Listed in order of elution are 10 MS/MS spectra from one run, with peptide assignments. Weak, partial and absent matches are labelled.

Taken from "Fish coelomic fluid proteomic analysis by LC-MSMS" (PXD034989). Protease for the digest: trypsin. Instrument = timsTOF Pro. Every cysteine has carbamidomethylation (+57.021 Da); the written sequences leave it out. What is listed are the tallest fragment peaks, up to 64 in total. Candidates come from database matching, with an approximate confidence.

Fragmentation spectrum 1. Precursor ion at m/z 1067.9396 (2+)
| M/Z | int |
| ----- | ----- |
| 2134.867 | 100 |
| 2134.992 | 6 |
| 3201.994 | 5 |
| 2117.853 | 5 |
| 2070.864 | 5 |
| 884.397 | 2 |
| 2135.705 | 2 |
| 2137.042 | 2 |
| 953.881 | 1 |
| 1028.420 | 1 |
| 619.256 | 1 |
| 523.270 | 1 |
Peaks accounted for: 523.270 y5; 884.397 y8 +TME; 953.881 y15++; 619.256 b5-CH4SO; 2134.867 prec
Best candidate: VEFM(+15.99)CQNYYTMEGGPHR 0.55

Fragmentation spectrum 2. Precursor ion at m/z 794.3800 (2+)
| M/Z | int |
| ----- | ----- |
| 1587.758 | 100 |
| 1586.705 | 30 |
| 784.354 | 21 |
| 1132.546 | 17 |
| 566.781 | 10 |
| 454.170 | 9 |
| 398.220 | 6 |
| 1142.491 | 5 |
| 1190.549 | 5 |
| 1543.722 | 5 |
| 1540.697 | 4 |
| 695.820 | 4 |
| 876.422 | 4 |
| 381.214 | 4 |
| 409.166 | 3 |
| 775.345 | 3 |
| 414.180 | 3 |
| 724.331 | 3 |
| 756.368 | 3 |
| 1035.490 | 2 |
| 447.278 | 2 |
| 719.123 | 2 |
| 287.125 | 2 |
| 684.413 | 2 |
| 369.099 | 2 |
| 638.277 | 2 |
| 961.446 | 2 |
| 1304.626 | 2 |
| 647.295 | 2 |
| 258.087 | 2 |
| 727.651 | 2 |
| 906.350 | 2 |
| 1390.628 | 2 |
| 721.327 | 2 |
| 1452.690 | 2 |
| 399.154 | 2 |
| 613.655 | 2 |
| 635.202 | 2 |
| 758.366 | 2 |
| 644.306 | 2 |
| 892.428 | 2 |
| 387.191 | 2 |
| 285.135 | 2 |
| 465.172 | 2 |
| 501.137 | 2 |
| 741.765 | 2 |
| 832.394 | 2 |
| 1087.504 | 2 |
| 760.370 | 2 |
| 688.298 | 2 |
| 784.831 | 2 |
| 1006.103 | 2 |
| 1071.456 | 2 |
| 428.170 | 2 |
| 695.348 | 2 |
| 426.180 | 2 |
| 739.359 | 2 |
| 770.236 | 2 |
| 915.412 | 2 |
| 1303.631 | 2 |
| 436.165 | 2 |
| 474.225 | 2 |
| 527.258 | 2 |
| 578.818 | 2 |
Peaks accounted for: 832.394 y6; 961.446 y7 +E; 1190.549 y9 +TQ; 1303.631 y10 +L; 285.135 b2 +HF; 398.220 b3 +L; 756.368 b6 +TQE; 1142.491 b9 +CPE; 721.327 b11++ +WL; 1587.758 prec; 1304.626 y10 isotope
Best candidate: HFLTQECPEWLK 0.90
Matched intensity: 40% | Order taken from the database: H1-F2, T4-Q5, C7-E9, W10-L11

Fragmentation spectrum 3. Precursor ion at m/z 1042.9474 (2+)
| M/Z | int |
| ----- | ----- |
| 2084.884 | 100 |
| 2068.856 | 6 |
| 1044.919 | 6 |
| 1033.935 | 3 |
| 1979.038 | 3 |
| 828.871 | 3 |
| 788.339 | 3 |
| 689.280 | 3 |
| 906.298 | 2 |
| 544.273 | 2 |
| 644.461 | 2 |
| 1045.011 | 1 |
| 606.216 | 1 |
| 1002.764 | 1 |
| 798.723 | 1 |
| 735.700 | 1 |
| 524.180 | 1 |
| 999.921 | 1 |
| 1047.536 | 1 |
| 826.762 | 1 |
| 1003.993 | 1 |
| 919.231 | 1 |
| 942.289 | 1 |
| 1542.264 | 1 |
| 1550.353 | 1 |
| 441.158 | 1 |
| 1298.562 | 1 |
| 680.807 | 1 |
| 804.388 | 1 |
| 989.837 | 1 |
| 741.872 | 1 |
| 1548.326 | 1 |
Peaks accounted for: 828.871 y14++; 689.280 b6; 788.339 b7 +V; 1033.935 prec-H2O++; 2084.884 prec
Best candidate: SPDEPYVEDDIAYESEAR 0.60

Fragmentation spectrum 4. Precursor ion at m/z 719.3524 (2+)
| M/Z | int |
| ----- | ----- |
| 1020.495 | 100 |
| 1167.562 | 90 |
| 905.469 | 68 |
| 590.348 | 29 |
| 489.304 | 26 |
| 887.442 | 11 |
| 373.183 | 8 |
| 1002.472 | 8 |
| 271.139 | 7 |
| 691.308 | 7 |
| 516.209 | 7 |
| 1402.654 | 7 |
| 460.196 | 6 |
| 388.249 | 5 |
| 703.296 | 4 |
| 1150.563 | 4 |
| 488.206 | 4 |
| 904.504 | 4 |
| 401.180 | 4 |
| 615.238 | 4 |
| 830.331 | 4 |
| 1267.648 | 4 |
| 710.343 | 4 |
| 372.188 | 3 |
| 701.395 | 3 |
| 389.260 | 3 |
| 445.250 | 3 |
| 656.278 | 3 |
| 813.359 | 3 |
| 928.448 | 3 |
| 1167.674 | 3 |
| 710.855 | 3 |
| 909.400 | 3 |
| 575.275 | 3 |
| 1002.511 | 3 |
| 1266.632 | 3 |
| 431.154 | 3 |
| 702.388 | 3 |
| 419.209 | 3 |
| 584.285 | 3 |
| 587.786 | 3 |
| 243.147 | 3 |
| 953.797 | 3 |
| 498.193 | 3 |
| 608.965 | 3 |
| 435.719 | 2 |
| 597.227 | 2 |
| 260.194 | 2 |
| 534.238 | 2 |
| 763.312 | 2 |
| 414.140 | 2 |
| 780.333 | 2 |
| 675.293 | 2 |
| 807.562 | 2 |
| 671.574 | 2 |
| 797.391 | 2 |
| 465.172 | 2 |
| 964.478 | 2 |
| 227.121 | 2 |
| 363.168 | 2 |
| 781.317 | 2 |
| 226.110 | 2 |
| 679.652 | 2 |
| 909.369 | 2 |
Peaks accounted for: 260.194 y2 +LK; 388.249 y3 +Q; 489.304 y4 +T; 590.348 y5 +T; 905.469 y7 +WE; 1020.495 y8 +D; 1167.562 y9 +F; 584.285 y9++; 1266.632 y10 +V; 271.139 b3 +GNV; 575.275 y9-H2O++; 401.180 b4-NH3; 516.209 b5-NH3; 243.147 a3; 710.343 prec-H2O++; 431.154 internal DWE
Best candidate: GNVFDWETTQLK 0.99
Matched intensity: 68% | Source protein: Pentraxin family member (LOC116063851, A0A8D0CUH9) | Order taken from the database: G1-N2, W6-E7, L11-K12

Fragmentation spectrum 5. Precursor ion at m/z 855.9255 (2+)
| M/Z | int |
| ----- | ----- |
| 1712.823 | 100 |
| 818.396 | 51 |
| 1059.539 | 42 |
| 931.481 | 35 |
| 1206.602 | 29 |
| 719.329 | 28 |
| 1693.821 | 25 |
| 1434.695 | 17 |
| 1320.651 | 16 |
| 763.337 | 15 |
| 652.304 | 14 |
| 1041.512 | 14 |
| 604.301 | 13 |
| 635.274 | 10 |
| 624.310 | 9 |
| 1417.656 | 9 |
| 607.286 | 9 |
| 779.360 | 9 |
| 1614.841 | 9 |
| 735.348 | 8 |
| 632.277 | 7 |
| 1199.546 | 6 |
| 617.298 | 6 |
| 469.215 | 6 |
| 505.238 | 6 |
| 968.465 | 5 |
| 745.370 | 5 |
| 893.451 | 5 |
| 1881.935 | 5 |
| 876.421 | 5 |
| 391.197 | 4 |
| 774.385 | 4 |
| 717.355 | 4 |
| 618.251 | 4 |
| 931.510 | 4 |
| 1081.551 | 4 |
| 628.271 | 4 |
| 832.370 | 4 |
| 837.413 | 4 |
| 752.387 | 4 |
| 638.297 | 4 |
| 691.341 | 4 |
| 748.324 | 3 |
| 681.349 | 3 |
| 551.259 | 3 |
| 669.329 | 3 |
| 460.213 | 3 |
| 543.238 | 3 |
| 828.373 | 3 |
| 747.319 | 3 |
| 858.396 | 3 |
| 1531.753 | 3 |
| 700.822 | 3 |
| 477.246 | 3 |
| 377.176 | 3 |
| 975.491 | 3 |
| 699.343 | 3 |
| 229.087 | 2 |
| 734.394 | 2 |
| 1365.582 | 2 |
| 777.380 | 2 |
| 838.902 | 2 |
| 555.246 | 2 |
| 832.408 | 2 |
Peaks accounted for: 377.176 y3 +SDR; 604.301 y5 +NL; 719.329 y6 +D; 818.396 y7 +V; 931.481 y8 +I; 1059.539 y9 +Q; 1206.602 y10 +F; 1320.651 y11 +N; 1434.695 y12 +N; 774.385 y13++ +I; 391.197 b3 +YIN; 505.238 b4 +N; 652.304 b5 +F; 893.451 b7 +QI; 1417.656 y12-NH3; 635.274 b5-NH3; 763.337 b6-NH3; 876.421 b7-NH3; 975.491 b8-NH3; 477.246 a4; 624.310 a5
Best candidate: YINNFQIVDNLSDR 0.99
Matched intensity: 51% | Order taken from the database: N10-L11, S12-R14

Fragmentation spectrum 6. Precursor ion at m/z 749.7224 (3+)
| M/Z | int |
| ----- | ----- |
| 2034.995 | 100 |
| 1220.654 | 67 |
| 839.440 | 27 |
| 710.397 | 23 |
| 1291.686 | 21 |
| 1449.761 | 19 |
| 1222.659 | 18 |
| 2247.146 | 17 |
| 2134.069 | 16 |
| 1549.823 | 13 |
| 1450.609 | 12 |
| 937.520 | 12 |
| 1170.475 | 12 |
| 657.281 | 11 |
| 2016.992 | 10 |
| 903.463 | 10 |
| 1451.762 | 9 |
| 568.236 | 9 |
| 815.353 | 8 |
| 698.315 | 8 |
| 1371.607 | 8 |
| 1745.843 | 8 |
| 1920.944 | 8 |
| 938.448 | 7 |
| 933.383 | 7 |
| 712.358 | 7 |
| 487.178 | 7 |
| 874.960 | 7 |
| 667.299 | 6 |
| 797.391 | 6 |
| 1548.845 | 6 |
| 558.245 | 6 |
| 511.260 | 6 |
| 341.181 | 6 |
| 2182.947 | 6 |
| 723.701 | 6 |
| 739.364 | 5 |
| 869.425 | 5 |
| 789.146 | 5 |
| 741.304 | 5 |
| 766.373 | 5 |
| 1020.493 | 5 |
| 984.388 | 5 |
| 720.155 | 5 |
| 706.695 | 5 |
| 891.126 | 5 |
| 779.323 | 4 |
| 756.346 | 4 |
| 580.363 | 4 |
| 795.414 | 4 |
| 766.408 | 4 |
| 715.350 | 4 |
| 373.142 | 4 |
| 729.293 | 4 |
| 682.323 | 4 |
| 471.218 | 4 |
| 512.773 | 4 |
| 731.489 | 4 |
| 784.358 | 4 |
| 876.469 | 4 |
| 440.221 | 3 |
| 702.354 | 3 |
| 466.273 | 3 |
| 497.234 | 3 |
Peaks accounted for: 466.273 y3 +YKR; 710.397 y5 +ML; 937.520 y7 +QV; 1220.654 y9 +PW; 1291.686 y10 +A; 1449.761 y12 +AS; 1548.845 y13 +V; 839.440 y14++ +E; 874.960 y15++ +A; 903.463 y16++ +G; 1920.944 y17 +D; 2034.995 y19 +GG; 2134.069 y20 +V; 869.425 b10; 766.408 y13-NH3++; 2016.992 y19-H2O; 938.448 b11-H2O; 2247.146 prec; 511.260 internal PWQV
Best candidate: IVGGDGAEVASAPWQVMLYKR 0.99
Matched intensity: 57% | Source protein: Prothrombin (f2, A0A8C9Y2Z2) | Order taken from the database: P13-W14, Q15-V16, M17-L18, Y19-R21

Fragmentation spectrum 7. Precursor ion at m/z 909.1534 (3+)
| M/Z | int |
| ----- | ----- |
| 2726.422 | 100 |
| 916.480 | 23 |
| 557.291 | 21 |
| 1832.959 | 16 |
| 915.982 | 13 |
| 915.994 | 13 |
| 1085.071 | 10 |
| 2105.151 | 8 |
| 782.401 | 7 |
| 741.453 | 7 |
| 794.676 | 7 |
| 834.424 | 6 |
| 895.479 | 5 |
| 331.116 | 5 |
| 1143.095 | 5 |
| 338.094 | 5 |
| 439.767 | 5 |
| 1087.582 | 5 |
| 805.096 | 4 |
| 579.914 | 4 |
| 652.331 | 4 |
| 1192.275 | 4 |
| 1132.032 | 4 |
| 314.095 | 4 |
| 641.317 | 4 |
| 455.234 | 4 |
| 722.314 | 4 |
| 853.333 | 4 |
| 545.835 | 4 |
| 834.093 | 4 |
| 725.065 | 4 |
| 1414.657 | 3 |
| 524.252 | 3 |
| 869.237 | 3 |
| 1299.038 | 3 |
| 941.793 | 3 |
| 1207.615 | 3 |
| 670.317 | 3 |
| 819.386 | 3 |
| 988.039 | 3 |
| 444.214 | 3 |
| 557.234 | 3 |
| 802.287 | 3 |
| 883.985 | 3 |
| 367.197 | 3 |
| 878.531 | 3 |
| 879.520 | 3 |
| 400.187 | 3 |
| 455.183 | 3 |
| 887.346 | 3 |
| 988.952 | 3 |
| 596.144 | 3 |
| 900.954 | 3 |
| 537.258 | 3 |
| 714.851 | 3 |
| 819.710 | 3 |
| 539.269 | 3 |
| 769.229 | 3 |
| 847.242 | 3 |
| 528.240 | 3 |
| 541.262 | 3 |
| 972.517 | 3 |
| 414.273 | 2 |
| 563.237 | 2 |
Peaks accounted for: 741.453 y7; 878.531 y8 +H; 439.767 y8++; 545.835 y10++ +VI; 915.982 y16++; 972.517 y17++ +L; 1085.071 y19++ +PQ; 557.291 b5; 782.401 b7 +PQ; 895.479 b8 +L; 2105.151 y19-CH4SO; 539.269 b5-H2O; 916.480 y16++ isotope
Best candidate: LISQDPQLPSDFM(+15.99)FVIHPVTGVIR 0.90
Matched intensity: 27% | Source protein: Cadherin domain-containing protein (A0A8C9ZDM0) | Order taken from the database: L1-D5, P6-Q7, P9-F14, V15-I16, P18-R24

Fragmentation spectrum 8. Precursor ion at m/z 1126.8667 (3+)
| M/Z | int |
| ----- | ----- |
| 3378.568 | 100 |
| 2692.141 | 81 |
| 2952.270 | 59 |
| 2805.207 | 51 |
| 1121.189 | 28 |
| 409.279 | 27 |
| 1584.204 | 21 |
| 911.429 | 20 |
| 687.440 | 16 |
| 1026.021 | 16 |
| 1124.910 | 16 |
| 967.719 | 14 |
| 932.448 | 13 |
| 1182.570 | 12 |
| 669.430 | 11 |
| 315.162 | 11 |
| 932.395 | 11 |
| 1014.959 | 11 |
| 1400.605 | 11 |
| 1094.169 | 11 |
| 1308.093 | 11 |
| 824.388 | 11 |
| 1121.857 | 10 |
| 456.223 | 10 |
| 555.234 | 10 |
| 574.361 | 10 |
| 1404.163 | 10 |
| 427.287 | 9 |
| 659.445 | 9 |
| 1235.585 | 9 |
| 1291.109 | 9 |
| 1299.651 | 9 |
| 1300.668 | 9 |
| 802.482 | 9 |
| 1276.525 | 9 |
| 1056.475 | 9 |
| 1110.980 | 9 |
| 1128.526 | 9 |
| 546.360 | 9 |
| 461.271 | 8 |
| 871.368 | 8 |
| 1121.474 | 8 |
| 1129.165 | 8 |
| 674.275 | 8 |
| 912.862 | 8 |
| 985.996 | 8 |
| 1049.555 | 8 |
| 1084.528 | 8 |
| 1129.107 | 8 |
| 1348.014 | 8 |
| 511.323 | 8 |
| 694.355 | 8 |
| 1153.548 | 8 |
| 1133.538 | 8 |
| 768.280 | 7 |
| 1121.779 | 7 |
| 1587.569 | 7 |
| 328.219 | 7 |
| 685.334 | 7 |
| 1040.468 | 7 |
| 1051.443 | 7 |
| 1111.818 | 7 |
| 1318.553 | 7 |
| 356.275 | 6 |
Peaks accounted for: 694.355 y5; 1299.651 y10; 2692.141 y22; 2805.207 y23 +I; 2952.270 y24 +F; 427.287 b4; 574.361 b5 +F; 687.440 b6 +I; 1040.468 b18++; 1153.548 b20++ +LL; 1056.475 y8-NH3; 685.334 y11-NH3++; 409.279 b4-H2O; 669.430 b6-H2O; 546.360 a5; 659.445 a6; 1121.189 prec-NH3+++; 3378.568 prec; 328.219 internal ITL
Best candidate: VITLFIGGNDICDHCYNSLLYSEENYIR 0.60

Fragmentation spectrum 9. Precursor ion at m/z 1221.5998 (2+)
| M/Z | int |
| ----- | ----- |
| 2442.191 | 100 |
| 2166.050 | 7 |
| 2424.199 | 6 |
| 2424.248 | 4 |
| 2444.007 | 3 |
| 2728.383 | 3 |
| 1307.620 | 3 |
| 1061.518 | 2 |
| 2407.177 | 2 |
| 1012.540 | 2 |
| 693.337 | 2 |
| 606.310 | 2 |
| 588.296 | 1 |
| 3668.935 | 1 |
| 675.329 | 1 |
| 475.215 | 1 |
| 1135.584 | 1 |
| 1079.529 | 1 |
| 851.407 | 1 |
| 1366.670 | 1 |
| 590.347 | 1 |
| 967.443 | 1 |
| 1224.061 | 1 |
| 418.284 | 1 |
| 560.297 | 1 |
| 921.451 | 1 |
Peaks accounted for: 590.347 y6; 921.451 y9 +DSE; 1135.584 y11 +TI; 2166.050 y21; 606.310 b5; 693.337 b6 +S; 851.407 b8 +GT; 1079.529 b10 +DI; 1307.620 b12 +LD; 475.215 b4-H2O; 588.296 b5-H2O; 675.329 b6-H2O; 1061.518 b10-H2O; 2442.191 prec
Best candidate: IYESLSGTDILDTIDSEATGTLK 0.90
Matched intensity: 82% | Source protein: Annexin (anxa13l, A0A8D0AAU9) | Order taken from the database: I1-Y2, E3-L5, G7-T8, D9-I10, L11-D12, T13-I14, D15-E17, A18-K23

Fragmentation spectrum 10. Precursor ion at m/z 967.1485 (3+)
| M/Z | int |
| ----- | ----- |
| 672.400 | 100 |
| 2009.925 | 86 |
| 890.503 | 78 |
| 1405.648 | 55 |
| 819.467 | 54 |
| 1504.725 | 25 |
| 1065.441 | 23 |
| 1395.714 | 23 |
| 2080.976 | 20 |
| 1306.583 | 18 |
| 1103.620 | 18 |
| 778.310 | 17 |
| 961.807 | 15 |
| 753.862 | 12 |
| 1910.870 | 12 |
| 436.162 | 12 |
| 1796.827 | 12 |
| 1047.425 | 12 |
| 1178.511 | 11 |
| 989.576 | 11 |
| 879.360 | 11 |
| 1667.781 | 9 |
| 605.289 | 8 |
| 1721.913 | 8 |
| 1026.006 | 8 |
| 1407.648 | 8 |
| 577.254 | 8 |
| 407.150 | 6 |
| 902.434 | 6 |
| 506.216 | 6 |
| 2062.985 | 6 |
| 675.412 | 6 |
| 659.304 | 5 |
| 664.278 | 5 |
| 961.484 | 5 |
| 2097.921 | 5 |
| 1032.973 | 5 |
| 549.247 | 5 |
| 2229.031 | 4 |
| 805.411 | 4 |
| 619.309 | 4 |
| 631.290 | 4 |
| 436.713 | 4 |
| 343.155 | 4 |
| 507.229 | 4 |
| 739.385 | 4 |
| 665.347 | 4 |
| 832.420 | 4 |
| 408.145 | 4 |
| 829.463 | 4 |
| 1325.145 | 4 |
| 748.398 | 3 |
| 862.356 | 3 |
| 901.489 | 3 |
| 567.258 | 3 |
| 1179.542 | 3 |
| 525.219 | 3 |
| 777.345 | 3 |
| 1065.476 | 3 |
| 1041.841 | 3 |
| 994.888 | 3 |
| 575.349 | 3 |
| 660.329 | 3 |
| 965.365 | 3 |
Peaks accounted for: 575.349 y5; 672.400 y6 +P; 819.467 y7 +F; 890.503 y8 +A; 989.576 y9 +V; 1103.620 y10 +N; 1395.714 y12 +YE; 1721.913 y15 +QVV; 436.162 b3 +FCQ; 549.247 b4 +L; 664.278 b5 +D; 778.310 b6 +N; 879.360 b7 +T; 1065.441 b8 +W; 1178.511 b9 +L; 1306.583 b10 +Q; 1405.648 b11 +V; 1504.725 b12 +V; 1667.781 b13 +Y; 1796.827 b14 +E; 1910.870 b15 +N; 2009.925 b16 +V; 2080.976 b17 +A; 739.385 y13-NH3++; 1047.425 b8-H2O; 2062.985 b17-H2O; 961.484 prec-NH3+++
Best candidate: FCQLDNTWLQVVYENVAFPTSVIR 0.99
Matched intensity: 78% | Source protein: Plasma kallikrein-like (LOC116066932, A0A8C9Y1Z2) | Order taken from the database: F1-Q3, T20-R24